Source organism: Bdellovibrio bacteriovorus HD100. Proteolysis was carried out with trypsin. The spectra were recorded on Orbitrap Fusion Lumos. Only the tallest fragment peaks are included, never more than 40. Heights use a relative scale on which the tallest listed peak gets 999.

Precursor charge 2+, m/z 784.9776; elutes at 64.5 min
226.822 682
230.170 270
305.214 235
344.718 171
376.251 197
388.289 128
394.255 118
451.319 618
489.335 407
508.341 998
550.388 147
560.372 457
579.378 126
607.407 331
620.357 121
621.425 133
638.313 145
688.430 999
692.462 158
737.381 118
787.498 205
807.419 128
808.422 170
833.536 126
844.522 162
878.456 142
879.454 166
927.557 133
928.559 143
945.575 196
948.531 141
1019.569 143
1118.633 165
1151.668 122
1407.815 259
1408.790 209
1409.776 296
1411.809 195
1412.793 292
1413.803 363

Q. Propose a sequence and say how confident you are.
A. (tmtpro)-LSDSGLAAVK(tmtpro)
Reliability: confident, 99%

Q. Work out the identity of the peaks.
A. {"451.319": "y1", "550.388": "y2", "621.425": "y3", "692.462": "y4", "1151.668": "y9", "620.357": "b3", "948.531": "b7", "1019.569": "b8", "1118.633": "b9", "305.214": "tag ion"}
Another precursor seems to contribute: (tmtpro)-DSMVAALQK(tmtpro), 2+, precursor 785.96. Ions: y2 579.378, b3 638.313, b4 737.381, b5 808.422, b6 879.454